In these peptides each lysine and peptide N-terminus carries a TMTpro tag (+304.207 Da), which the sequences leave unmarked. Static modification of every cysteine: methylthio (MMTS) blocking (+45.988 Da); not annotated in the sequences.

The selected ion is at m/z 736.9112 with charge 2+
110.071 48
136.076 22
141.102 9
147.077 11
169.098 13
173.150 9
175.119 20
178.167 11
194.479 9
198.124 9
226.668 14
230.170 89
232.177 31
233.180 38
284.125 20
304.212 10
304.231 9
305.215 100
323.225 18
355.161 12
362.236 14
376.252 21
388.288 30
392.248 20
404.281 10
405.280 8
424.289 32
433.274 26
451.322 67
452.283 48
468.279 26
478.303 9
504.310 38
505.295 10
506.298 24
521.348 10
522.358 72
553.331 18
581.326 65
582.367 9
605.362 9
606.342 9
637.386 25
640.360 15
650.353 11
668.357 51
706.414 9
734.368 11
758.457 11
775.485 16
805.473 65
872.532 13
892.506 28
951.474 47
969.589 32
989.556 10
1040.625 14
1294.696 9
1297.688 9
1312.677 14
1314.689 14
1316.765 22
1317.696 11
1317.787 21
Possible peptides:
- FESPADAK (secure)
Modified residues: only the fixed ones
Monoisotopic mass: 1471.8168 Da
Precursor error: -6.1 ppm
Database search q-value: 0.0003
Observed mass: 1471.808 Da
Cleavage: one end was not made by the enzyme
Labelled peaks: 305.22: tag ion, 522.36: y2, 451.32: y1, 805.47: y5, 581.33: b2, 668.36: b3, 452.28: b1, 951.47: b6, 424.29: a1, 892.51: y6, 637.39: y3, 284.13: internal PAD, 553.33: a2, 640.36: a3, 355.16: internal PADA, 650.35: b3-H2O

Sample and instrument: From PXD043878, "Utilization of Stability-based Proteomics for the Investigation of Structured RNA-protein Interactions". Source species: Homo sapiens. The sample: strain: LNCaP; material: nuclear lysate. Digestion was done with trypsin. Spectra from Orbitrap Exploris 480, fragmentation method HCD.